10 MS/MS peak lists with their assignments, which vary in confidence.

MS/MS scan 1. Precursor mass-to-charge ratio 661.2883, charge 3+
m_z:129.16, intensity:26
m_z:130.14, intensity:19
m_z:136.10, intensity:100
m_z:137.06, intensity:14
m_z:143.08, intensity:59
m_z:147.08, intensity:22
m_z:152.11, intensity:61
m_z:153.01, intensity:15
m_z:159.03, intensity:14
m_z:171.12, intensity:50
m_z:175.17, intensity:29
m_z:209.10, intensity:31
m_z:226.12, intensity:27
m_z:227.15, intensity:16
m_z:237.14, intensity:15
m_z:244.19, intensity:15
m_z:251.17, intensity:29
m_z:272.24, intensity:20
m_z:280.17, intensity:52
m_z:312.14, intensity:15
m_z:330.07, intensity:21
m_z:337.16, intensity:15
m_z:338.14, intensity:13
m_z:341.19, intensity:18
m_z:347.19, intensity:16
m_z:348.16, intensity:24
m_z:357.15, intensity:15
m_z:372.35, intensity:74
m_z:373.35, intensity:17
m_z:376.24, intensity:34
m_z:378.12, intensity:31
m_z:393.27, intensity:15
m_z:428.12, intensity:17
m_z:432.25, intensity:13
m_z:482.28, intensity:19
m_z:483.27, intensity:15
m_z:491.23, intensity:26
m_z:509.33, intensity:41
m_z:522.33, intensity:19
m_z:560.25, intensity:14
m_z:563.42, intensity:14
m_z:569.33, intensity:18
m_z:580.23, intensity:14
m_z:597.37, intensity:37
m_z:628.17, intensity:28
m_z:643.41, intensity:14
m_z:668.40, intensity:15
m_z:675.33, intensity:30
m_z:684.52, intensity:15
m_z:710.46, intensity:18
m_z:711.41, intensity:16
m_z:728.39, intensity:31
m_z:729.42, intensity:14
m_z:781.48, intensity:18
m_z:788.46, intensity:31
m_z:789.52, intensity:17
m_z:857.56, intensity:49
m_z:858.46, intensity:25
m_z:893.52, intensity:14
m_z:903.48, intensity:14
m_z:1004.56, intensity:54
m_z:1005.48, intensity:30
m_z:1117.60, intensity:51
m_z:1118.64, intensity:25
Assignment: VASGSDLHLTDIDS(ph)DSNR (fairly high, 95%)
Precursor mass error: +0.2 ppm
Ion assignments: 175.17 -> y1; 376.24 -> y3; 491.23 -> y4; 171.12 -> b2; 272.24 -> y2-NH3; 560.25 -> y5-H3PO4; 675.33 -> y6-H3PO4; 788.46 -> y7-H3PO4; 903.48 -> y8-H3PO4; 684.52 -> y12-H3PO4++; 857.56 -> y16-H3PO4++; 482.28 -> b10-H2O++; 143.08 -> a2; 789.52 -> y7-H3PO4 13C

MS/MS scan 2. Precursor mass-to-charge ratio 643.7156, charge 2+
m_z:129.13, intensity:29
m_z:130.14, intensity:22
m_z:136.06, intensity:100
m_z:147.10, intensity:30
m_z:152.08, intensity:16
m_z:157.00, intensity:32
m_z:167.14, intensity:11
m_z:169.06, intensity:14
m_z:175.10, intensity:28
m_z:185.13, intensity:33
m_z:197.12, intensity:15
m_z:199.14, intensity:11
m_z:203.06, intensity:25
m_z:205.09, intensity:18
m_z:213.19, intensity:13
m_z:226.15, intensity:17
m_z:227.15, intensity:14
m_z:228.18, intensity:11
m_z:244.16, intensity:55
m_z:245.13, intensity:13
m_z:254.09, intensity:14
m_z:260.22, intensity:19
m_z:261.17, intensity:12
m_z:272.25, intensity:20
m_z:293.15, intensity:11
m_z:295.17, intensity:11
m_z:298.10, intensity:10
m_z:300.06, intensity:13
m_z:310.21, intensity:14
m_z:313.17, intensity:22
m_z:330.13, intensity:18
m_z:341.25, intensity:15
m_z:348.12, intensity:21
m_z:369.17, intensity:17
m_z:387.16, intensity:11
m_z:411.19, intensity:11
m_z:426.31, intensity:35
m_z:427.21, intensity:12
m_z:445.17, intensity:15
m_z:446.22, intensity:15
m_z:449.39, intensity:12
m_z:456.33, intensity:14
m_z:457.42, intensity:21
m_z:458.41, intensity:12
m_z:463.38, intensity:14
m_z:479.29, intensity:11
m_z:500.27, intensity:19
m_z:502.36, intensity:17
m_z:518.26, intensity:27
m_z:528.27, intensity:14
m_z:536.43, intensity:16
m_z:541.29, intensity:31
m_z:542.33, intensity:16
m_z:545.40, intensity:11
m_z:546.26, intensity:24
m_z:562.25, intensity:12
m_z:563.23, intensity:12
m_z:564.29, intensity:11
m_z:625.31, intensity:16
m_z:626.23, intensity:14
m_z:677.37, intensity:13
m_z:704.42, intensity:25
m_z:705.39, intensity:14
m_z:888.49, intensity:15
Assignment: SDS(ph)DYDLS(ph)PK (fairly high, 85%); alternatively S(ph)DSDYDLS(ph)PK (very low, 5%)
The site of the modification is ambiguous.
Precursor mass error: +1.1 ppm
Ion assignments (best match): 147.10 -> y1; 244.16 -> y2; 411.19 -> y3; 203.06 -> b2; 129.13 -> y1-H2O; 226.15 -> y2-H2O; 313.17 -> y3-H3PO4; 426.31 -> y4-H3PO4; 541.29 -> y5-H3PO4; 704.42 -> y6-H3PO4; 185.13 -> b2-H2O; 387.16 -> b4-H3PO4; 175.10 -> a2; 136.06 -> imm. Y; 427.21 -> y4-H3PO4 13C; 705.39 -> y6-H3PO4 13C

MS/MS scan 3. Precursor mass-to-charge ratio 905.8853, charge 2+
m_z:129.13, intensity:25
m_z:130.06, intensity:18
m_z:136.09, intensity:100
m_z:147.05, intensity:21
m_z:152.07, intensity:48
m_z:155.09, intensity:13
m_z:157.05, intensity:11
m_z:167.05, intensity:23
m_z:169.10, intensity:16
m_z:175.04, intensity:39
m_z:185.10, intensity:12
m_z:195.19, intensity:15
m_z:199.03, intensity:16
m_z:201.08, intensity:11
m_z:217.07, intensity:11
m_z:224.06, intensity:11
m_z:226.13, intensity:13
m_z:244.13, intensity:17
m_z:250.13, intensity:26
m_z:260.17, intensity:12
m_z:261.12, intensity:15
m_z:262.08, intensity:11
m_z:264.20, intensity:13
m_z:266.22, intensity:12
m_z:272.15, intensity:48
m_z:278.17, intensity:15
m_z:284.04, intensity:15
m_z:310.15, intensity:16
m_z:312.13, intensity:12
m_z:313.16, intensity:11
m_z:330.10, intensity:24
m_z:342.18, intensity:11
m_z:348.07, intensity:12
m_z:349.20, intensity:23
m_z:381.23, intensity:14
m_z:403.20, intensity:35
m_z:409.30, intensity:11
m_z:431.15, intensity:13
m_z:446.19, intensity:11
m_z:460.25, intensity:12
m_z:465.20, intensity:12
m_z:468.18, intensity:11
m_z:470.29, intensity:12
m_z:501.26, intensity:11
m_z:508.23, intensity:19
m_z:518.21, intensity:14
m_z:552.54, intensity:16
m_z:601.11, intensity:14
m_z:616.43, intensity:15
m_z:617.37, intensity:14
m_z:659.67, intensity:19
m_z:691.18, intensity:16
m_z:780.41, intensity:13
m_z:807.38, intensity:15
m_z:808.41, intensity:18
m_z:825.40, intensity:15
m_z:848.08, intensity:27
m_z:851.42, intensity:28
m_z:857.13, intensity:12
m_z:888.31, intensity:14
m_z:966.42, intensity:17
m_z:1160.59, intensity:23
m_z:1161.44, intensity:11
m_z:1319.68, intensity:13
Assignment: ES(ph)PVSAGHDAYVDLDR (low, 55%); alternatively ESPVS(ph)AGHDAYVDLDR (low, 45%)
The site of the modification is ambiguous.
Ion assignments (best match): 175.04 -> y1; 403.20 -> y3; 518.21 -> y4; 780.41 -> y6; 851.42 -> y7; 966.42 -> y8; 552.54 -> y9++; 1160.59 -> y10; 616.43 -> y11++; 157.05 -> y1-H2O; 272.15 -> y2-H2O; 199.03 -> b2-H3PO4; 465.20 -> a4; 857.13 -> precursor-H3PO4++; 136.09 -> imm. Y; 1161.44 -> y10 13C

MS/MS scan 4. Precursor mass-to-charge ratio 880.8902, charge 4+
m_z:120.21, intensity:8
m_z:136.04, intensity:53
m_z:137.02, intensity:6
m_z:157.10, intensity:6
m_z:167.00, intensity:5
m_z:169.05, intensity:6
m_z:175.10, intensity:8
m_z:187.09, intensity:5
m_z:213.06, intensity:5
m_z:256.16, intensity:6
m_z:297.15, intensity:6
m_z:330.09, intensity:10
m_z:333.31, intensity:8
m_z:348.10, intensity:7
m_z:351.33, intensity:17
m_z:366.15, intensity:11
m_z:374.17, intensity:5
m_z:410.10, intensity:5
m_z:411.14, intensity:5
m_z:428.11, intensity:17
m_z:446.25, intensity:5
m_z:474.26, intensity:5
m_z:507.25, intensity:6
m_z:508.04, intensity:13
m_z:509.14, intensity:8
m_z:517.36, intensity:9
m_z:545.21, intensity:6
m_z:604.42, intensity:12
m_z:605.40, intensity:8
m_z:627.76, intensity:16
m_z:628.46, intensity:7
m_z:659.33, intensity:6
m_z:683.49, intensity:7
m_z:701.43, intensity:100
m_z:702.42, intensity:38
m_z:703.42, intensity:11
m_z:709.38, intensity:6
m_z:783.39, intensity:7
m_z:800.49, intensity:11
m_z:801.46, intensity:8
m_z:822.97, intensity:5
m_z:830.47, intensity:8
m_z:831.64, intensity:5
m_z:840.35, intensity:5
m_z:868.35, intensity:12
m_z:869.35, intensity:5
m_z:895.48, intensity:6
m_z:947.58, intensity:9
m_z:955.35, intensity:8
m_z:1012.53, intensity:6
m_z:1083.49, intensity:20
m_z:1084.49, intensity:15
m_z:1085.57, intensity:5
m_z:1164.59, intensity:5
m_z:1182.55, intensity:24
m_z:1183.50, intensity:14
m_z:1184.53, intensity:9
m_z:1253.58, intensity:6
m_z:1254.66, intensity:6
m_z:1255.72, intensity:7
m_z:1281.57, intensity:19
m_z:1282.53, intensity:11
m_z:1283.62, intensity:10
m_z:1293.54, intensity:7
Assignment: (ac)-MNADAEGHSGAVVPAQS(ph)PEGSSAADDFVPSALGTR (fairly high, 85%); alternatively (ac)-MNADAEGHSGAVVPAQSPEGS(ph)SAADDFVPSALGTR (very low, 10%); alternatively (ac)-MNADAEGHSGAVVPAQSPEGSS(ph)AADDFVPSALGTR (very low, 5%)
The site of the modification is ambiguous.
Precursor mass error: +1.9 ppm
Ion assignments (best match): 175.10 -> y1; 333.31 -> y3; 517.36 -> y5; 604.42 -> y6; 701.43 -> y7; 351.33 -> y7++; 800.49 -> y8; 947.58 -> y9; 545.21 -> b5; 366.15 -> b7++; 868.35 -> b8; 955.35 -> b9; 1012.53 -> b10; 1083.49 -> b11; 1182.55 -> b12; 1281.57 -> b13; 157.10 -> y1-H2O; 683.49 -> y7-H2O; 783.39 -> y8-NH3; 1164.59 -> b12-H2O; 1253.58 -> a13; 120.21 -> imm. F; 702.42 -> y7 13C; 869.35 -> b8 13C; 1084.49 -> b11 13C; 1183.50 -> b12 13C; 1282.53 -> b13 13C

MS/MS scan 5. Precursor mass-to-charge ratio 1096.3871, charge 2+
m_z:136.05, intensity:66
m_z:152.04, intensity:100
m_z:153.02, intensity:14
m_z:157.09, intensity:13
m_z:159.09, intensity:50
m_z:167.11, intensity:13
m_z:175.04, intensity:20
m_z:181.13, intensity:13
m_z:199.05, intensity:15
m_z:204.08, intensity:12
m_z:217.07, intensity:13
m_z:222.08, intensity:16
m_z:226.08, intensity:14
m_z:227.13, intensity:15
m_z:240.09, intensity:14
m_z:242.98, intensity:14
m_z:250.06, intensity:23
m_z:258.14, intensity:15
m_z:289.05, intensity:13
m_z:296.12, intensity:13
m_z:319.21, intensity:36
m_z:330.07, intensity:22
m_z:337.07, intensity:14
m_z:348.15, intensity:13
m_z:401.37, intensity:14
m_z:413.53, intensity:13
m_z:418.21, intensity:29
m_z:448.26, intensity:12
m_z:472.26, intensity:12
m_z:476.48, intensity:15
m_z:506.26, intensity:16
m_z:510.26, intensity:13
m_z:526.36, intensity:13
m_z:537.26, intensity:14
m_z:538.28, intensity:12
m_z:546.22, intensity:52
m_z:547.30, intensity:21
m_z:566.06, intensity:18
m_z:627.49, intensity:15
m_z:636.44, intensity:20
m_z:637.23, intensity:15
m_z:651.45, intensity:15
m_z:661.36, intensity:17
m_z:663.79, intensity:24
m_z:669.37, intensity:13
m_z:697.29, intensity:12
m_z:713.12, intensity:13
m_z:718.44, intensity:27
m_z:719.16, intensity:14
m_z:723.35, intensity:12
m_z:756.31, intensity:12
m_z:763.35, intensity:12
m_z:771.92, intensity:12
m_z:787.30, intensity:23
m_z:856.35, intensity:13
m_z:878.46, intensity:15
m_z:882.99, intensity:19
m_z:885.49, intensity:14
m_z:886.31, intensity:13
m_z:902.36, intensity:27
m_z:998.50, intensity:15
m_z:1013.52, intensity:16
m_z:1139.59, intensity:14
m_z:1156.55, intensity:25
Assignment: no reliable match

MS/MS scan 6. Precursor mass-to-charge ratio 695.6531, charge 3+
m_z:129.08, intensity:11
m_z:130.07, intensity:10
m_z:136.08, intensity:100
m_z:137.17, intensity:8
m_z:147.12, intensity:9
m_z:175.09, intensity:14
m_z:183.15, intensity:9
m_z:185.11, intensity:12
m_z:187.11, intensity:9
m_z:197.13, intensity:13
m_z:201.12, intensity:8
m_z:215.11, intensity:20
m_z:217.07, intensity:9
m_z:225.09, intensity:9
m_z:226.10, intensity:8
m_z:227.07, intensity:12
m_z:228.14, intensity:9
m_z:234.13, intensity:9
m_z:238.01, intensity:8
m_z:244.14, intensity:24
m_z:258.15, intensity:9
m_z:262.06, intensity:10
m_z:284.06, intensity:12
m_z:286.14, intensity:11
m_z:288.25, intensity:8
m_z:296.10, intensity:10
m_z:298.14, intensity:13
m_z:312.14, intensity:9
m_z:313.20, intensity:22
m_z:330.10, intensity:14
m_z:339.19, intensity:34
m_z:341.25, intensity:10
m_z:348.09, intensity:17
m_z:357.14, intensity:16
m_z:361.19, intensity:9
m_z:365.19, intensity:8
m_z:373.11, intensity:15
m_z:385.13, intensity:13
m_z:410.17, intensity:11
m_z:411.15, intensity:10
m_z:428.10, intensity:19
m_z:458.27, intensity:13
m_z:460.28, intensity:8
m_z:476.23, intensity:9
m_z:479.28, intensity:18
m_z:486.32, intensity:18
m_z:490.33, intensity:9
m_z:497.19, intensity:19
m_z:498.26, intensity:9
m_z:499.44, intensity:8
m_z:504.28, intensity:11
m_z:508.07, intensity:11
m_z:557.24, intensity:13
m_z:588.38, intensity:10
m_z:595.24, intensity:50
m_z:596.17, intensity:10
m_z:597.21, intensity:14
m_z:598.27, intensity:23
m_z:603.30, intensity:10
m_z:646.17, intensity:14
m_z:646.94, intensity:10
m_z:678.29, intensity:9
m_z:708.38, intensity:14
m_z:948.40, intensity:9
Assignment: ELNFVTDSVDQELPSS(ph)PK (high, 98%)
Precursor mass error: +1.1 ppm
Ion assignments: 147.12 -> y1; 244.14 -> y2; 595.24 -> y5; 708.38 -> y6; 357.14 -> b3; 504.28 -> b4; 603.30 -> b5; 129.08 -> y1-H2O; 313.20 -> y3-H3PO4; 497.19 -> y5-H3PO4; 948.40 -> y8-NH3; 225.09 -> b2-H2O; 339.19 -> b3-H2O; 486.32 -> b4-H2O; 215.11 -> a2; 596.17 -> y5 13C

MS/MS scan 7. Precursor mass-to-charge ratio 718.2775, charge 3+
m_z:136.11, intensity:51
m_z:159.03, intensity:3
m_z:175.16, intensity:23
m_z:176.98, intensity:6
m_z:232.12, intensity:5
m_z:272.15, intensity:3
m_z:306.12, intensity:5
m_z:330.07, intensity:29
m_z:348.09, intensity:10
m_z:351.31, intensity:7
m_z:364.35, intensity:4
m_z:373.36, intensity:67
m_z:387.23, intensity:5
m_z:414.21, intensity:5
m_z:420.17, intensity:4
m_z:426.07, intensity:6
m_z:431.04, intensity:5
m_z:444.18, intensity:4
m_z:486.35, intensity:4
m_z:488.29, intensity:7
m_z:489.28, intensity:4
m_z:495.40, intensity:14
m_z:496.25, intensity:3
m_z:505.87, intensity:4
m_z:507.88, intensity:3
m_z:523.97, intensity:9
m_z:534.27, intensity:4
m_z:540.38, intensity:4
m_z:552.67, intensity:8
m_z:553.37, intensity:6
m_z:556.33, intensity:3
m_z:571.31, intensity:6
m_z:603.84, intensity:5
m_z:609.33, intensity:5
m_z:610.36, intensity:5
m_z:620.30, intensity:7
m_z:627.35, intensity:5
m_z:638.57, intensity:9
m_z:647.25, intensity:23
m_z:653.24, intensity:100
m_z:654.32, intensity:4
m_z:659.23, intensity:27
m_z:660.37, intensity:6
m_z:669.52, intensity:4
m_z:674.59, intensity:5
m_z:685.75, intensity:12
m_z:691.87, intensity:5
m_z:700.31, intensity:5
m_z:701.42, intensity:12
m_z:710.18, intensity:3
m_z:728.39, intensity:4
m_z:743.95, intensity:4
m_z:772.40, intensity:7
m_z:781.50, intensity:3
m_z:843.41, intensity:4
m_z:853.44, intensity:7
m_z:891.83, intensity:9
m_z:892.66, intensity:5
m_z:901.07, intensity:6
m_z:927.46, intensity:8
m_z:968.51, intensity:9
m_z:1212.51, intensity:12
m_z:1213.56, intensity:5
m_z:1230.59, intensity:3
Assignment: ASVRGS(ph)S(ph)EDDEDTRTPDR (medium, 75%); alternatively AS(ph)VRGSS(ph)EDDEDTRTPDR (very low, 15%)
The site of the modification is ambiguous.
Ion assignments (best match): 175.16 -> y1; 387.23 -> y3; 488.29 -> y4; 373.36 -> y6++; 495.40 -> y8++; 159.03 -> b2; 414.21 -> b4; 647.25 -> b11++; 272.15 -> y2-H2O; 728.39 -> y6-NH3; 843.41 -> y7-NH3; 540.38 -> b6-H3PO4; 620.30 -> b6-H2O; 685.75 -> precursor-H3PO4+++

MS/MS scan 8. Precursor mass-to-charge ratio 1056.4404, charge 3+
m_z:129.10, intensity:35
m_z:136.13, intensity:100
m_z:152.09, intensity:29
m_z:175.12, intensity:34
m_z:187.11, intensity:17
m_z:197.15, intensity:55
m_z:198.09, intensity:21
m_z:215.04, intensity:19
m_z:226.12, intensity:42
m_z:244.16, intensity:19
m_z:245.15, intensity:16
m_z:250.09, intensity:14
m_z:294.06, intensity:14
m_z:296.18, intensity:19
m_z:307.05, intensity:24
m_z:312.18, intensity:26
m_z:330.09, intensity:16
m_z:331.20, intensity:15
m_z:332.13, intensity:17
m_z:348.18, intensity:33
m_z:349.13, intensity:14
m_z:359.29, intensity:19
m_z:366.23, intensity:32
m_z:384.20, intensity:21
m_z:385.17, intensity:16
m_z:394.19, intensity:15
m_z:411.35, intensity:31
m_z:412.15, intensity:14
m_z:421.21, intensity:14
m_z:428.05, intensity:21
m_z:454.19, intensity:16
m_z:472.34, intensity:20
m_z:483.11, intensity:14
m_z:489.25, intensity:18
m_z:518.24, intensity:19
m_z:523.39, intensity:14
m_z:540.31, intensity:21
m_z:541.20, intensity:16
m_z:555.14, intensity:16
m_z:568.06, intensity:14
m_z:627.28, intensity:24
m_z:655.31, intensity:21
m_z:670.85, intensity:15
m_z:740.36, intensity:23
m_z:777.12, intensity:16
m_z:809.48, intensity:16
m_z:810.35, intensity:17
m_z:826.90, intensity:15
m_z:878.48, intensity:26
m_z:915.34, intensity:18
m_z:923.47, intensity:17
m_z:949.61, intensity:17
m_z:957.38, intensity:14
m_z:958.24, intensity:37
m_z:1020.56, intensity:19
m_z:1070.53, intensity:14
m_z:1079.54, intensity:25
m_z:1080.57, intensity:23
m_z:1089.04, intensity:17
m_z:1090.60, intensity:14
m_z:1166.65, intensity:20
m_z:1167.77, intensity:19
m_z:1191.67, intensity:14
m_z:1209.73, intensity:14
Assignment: no peptide assigned

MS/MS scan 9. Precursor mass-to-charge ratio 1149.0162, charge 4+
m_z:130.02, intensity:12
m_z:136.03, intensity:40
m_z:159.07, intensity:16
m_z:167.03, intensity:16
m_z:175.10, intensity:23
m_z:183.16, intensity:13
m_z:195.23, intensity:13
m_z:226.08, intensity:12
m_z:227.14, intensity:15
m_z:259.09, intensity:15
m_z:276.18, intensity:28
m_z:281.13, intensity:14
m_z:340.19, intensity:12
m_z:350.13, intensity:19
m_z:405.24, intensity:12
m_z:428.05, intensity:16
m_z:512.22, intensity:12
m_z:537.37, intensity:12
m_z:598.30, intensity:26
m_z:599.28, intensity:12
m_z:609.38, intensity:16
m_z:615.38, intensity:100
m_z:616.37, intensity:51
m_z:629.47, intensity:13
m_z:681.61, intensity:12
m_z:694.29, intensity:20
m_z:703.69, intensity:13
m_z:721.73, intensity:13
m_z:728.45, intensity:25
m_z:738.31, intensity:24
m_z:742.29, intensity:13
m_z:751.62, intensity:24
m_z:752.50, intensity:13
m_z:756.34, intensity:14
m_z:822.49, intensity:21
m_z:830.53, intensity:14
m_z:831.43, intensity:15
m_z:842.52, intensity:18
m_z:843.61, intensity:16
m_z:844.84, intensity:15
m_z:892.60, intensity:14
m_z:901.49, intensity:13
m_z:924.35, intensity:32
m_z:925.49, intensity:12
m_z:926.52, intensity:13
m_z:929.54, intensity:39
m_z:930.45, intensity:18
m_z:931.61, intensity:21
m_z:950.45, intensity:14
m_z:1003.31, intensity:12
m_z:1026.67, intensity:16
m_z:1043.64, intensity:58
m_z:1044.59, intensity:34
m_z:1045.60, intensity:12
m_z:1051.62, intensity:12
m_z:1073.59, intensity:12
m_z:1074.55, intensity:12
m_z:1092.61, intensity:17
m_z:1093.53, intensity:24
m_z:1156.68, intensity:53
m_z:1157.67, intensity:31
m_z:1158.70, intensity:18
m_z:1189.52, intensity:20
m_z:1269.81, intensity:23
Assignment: no reliable match

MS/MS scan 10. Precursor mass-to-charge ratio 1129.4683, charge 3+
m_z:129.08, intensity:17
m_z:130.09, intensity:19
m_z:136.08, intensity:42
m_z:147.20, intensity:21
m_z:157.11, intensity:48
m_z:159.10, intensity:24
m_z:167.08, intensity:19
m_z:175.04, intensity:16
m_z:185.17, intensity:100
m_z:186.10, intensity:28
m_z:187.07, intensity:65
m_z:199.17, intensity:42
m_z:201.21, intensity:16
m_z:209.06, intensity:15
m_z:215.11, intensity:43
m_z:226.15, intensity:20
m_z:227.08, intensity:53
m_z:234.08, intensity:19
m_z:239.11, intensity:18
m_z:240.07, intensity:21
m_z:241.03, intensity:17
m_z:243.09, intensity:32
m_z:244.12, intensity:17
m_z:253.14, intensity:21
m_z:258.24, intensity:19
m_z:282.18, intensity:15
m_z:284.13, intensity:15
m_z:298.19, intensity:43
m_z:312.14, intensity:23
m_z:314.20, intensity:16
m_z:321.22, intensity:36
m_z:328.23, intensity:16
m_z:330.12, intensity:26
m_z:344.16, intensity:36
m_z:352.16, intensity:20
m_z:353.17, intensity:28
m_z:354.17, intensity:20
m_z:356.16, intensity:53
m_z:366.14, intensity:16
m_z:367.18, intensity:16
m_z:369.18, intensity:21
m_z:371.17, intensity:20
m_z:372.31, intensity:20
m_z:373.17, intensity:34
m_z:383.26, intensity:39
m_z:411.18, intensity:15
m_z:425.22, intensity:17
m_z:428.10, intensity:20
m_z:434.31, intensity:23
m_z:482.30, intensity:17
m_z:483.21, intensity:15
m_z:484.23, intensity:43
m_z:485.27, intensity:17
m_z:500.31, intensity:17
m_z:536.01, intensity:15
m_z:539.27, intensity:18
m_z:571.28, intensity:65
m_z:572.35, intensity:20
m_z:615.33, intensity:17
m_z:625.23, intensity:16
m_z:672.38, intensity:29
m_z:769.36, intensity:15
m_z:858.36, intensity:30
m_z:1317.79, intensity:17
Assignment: not identified

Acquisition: Sample species: Mus musculus. Spectra were acquired on Orbitrap Fusion Lumos. MS2 resolution: low (0.5 m/z tolerance).